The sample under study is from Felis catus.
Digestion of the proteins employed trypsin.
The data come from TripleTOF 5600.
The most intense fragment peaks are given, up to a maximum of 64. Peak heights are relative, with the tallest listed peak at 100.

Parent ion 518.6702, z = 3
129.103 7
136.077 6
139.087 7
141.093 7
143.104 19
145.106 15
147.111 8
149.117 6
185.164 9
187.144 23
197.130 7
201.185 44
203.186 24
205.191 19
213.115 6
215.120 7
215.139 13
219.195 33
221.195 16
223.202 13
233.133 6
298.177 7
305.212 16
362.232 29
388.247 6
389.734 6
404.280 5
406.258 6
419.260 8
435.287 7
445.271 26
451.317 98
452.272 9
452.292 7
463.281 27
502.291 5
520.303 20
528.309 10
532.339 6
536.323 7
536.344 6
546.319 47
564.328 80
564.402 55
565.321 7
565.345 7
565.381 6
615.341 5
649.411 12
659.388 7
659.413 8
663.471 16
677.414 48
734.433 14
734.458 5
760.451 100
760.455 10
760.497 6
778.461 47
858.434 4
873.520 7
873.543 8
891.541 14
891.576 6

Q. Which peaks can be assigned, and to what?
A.
451.32 → y1+
564.40 → y2+
663.47 → y3+
362.23 → b1+
463.28 → b2+
564.33 → b3+
677.41 → b4+
778.46 → b5+
891.54 → b6+
445.27 → b2-H2O+
546.32 → b3-H2O+
760.45 → b5-H2O+
435.29 → a2+
187.14 → int TI-CO
197.13 → int TI-H2O
215.14 → int TI
305.21 → cleaved tag

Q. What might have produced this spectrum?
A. (itraq8)-GTTITLVLK(itraq8) (prob. 0.99)

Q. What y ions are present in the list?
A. y1, y2 and y3.

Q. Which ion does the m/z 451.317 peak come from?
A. m/z 451.317 is assigned as y1+, that is, the last residue (K), charge 1+.

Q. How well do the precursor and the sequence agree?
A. The error is -8.1 ppm, given a calculated m/z of 518.6744.

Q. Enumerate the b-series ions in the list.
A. b1, b2, b3, b4, b5 and b6.